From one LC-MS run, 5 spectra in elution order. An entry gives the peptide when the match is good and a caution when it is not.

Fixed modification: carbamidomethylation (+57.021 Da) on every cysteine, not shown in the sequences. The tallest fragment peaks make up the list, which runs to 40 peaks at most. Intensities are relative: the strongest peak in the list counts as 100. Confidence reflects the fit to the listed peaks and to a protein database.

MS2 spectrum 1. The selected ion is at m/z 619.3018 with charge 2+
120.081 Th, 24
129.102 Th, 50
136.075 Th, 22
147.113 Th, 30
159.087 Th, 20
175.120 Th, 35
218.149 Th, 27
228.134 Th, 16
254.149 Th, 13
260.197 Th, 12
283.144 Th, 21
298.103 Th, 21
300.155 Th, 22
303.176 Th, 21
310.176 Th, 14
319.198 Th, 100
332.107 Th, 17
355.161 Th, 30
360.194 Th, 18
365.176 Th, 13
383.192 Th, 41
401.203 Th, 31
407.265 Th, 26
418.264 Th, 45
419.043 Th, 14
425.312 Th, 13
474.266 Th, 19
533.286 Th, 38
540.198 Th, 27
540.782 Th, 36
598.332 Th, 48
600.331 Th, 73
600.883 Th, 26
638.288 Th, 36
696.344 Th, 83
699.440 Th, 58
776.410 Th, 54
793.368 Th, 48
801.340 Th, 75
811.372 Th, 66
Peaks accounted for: 175.120: y1; 533.286: y4; 696.344: y5; 811.372: y6; 228.134: b2; 793.368: y6-H2O; 136.075: imm Y
Sequence: LNQADYTAWR
Confidence in the match: 90%
Bond coverage: 5 of 9

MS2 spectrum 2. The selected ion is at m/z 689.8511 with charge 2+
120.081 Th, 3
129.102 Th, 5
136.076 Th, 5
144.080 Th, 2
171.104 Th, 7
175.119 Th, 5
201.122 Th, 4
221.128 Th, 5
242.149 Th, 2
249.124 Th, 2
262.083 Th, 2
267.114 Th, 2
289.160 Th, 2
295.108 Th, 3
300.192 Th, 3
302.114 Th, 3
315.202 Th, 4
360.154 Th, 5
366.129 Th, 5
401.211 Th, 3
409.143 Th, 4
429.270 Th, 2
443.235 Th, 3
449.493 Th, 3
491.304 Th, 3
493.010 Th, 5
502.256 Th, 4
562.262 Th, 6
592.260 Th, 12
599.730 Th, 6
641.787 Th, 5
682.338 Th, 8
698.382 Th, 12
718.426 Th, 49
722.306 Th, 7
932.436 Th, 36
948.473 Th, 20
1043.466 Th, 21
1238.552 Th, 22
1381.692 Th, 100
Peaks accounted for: 175.119: y1; 562.262: y5; 932.436: y9; 201.122: b2; 300.192: b3; 120.081: imm F
Sequence: SLVFPSSVSNDAR
Confidence in the match: 50%
Not ruled out: something unlisted (50%)

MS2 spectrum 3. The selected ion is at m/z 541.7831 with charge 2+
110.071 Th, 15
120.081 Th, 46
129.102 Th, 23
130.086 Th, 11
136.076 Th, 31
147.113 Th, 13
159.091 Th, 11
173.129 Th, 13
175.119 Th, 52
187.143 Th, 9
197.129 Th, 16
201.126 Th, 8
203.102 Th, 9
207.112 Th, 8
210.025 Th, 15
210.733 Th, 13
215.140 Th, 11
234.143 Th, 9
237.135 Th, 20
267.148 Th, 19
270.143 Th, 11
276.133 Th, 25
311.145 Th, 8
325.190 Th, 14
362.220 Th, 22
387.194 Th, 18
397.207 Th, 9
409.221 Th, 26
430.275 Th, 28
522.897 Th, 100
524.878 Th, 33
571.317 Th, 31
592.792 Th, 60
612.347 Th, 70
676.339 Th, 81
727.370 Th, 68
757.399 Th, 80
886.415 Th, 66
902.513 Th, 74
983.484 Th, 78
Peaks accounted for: 175.119: y1; 387.194: y3; 571.317: y5; 757.399: y6; 983.484: y8; 197.129: b2; 397.207: internal LAPD; 159.091: imm W
Sequence: VPEWLAPDR
Confidence in the match: 85%
Not ruled out: something unlisted (15%)
Bond coverage: 6 of 8

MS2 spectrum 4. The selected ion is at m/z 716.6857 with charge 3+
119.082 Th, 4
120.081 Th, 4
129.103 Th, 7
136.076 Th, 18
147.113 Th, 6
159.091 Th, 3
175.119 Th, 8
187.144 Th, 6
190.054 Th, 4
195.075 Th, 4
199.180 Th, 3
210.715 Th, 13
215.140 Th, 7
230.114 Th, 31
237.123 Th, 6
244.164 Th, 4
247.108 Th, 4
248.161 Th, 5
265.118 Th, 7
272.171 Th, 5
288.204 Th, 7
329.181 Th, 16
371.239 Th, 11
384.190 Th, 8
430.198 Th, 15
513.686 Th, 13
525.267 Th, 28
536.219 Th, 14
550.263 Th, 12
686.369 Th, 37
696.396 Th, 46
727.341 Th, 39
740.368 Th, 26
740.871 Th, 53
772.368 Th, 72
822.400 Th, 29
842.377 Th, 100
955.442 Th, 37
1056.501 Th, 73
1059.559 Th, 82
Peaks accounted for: 175.119: y1; 288.204: y2; 550.263: y4; 772.368: y13++; 230.114: b2; 329.181: b3; 371.239: y3-CH4SO; 740.368: y13-CH4SO++; 120.081: imm F; 136.076: imm Y
Sequence: TQVLYPEGHDTFPIDM(+15.99)LR
Confidence in the match: 55%
Not ruled out: something unlisted (45%)

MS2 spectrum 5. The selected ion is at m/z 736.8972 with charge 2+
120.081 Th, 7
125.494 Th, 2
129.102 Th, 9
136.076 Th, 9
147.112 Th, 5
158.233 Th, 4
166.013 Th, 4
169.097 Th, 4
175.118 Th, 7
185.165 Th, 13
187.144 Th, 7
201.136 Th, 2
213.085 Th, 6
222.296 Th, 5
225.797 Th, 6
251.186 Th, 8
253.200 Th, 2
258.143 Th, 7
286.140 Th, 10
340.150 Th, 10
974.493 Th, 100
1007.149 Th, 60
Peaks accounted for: nothing assigned
Sequence: not identified

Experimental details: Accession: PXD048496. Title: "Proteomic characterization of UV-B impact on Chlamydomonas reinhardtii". Derived from Chlamydomonas reinhardtii. Conditions of this sample: material: cells, membrane-enriched pellet; treatment: control (UV-B blocked); time: 16 h; medium: High Salt Medium. Protease: trypsin. Mass spectrometer used: Q Exactive HF.